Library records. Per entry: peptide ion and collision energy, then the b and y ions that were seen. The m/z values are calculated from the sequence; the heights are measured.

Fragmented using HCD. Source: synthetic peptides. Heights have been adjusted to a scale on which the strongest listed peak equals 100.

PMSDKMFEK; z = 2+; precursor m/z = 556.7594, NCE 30
* 147.113, 29 y1+
* 229.101, 29 b2+
* 276.155, 6 y2+
* 316.133, 5 b3+
* 423.224, 11 y3+
* 431.159, 11 b4+
* 442.713, 6 y7++
* 508.233, 23 y8++
* 554.264, 14 y4+
* 559.254, 8 b5+
* 682.359, 19 y5+
* 690.295, 6 b6+
* 797.386, 11 y6+
* 837.363, 8 b7+
* 884.418, 100 y7+
* 966.406, 11 b8+
* 1015.459, 60 y8+

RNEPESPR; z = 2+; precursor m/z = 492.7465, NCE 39
* 175.119, 62 y1+
* 271.151, 11 b2+
* 272.172, 47 y2+
* 359.204, 49 y3+
* 400.194, 70 b3+
* 585.299, 100 y5+
* 626.289, 53 b5+
* 713.321, 43 b6+
* 828.385, 72 y7+

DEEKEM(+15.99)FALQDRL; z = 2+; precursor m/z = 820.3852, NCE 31
* 245.077, 80 b2+
* 288.203, 60 y2+
* 374.119, 53 b3+
* 403.230, 31 y3+
* 502.214, 15 b4+
* 531.289, 60 y4+
* 631.257, 62 b5+
* 633.829, 97 y10++
* 644.373, 66 y5+
* 698.350, 78 y11++
* 715.410, 94 y6+
* 754.838, 14 b12++
* 762.872, 49 y12++
* 778.292, 26 b6+
* 862.478, 100 y7+
* 925.361, 12 b7+
* 996.398, 20 b8+
* 1009.514, 73 y8+
* 1109.482, 16 b9+
* 1138.556, 86 y9+
* 1266.651, 18 y10+

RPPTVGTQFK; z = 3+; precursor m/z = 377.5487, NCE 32
* 147.113, 34 y1+
* 254.161, 100 b2+
* 262.147, 4 y4++
* 276.169, 7 b5++
* 294.181, 35 y2+
* 340.192, 2 y6++
* 351.214, 3 b3+
* 422.240, 7 y3+
* 452.262, 70 b4+
* 523.287, 8 y4+
* 551.330, 3 b5+
* 580.309, 50 y5+
* 679.377, 12 y6+
* 780.425, 2 y7+

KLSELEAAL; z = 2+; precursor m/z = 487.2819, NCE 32
* 132.102, 100 y1+
* 203.139, 39 y2+
* 242.186, 4 b2+
* 274.176, 2 y3+
* 329.218, 3 b3+
* 350.697, 5 b6++
* 386.216, 2 b7++
* 458.261, 10 b4+
* 571.345, 22 b5+
* 700.388, 51 b6+
* 771.425, 57 b7+
* 842.462, 25 b8+

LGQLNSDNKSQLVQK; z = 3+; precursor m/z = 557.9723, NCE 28
* 147.113, 12 y1+
* 171.113, 25 b2+
* 275.171, 18 y2+
* 299.171, 45 b3+
* 351.711, 1 y6++
* 374.240, 10 y3+
* 412.255, 5 b4+
* 415.758, 3 y7++
* 472.780, 19 y8++
* 487.324, 8 y4+
* 526.298, 2 b5+
* 530.293, 8 y9++
* 573.809, 21 y10++
* 593.297, 2 b11++
* 613.330, 1 b6+
* 615.382, 3 y5+
* 630.831, 52 y11++
* 649.839, 1 b12++
* 687.373, 62 y12++
* 702.414, 13 y6+
* 728.357, 2 b7+
* 751.402, 21 y13++
* 763.402, 2 b14++
* 779.913, 100 y14++
* 944.552, 2 y8+
* 1059.579, 2 y9+
* 1146.611, 2 y10+
* 1260.654, 2 y11+